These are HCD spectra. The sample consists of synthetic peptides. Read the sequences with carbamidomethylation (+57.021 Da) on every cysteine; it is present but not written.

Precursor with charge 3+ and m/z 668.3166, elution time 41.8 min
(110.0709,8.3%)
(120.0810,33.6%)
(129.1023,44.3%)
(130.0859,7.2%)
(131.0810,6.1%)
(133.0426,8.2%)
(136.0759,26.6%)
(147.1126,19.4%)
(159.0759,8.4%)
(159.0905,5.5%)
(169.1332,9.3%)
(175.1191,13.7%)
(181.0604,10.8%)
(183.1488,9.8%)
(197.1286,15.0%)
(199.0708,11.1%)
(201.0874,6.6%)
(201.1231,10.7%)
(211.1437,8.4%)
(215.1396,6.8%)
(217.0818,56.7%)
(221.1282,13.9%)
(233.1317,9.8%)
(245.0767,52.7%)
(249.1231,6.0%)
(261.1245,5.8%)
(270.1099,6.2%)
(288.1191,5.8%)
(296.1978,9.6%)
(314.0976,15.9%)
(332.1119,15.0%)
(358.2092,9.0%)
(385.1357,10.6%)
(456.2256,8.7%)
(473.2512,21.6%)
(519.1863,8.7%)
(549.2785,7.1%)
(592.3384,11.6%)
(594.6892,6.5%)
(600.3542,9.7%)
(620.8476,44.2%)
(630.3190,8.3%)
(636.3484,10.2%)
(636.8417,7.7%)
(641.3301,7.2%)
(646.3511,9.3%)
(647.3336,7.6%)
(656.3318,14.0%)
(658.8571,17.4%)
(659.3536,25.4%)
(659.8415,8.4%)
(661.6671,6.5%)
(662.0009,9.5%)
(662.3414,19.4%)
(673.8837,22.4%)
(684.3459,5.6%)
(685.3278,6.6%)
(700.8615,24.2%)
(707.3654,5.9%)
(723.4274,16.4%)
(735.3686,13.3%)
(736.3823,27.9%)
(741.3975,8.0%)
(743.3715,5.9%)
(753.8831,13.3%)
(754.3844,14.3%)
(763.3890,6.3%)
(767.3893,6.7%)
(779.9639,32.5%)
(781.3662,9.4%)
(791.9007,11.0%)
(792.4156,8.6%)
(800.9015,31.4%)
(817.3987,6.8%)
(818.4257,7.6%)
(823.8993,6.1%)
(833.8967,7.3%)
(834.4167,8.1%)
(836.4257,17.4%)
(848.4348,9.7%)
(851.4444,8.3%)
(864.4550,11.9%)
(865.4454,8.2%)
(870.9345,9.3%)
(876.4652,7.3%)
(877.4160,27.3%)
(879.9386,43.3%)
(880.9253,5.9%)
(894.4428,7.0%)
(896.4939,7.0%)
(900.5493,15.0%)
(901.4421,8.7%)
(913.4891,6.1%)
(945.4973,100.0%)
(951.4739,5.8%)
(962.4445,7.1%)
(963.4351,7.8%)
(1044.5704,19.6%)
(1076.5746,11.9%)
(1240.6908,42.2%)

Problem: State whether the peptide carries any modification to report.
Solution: None to report.

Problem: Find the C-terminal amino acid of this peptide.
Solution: K, that is, lysine.

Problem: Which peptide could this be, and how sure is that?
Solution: DESAEACPVVPLWMRDK (high, 99%)

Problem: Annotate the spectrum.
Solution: 129.1023 y1-H2O | 130.0859 y1-NH3 | 131.0810 int SA-CO | 133.0426 Imm-C(cam) | 147.1126 y1 | 159.0759 int SA | 159.0905 Imm-W | 169.1332 int PV-CO | 183.1488 int PL-CO | 197.1286 int PV | 201.0874 int AE | 211.1437 int PL | 217.0818 a2 | 245.0767 b2 | 270.1099 int ESA-H2O | 288.1191 int ESA | 296.1978 int PVV | 314.0976 b3-H2O | 332.1119 b3 | 385.1357 b4-H2O | 456.2256 int CPVV | 473.2512 y7++ | 549.2785 y4 | 620.8476 y10++ | 700.8615 y11++ | 735.3686 y5 | 736.3823 y12++ | 791.9007 y13-H2O++ | 800.9015 y13++ | 836.4257 y14++ | 848.4348 y6 | 870.9345 y15-H2O++ | 879.9386 y15++ | 945.4973 y7 | 1044.5704 y8 | 1240.6908 y10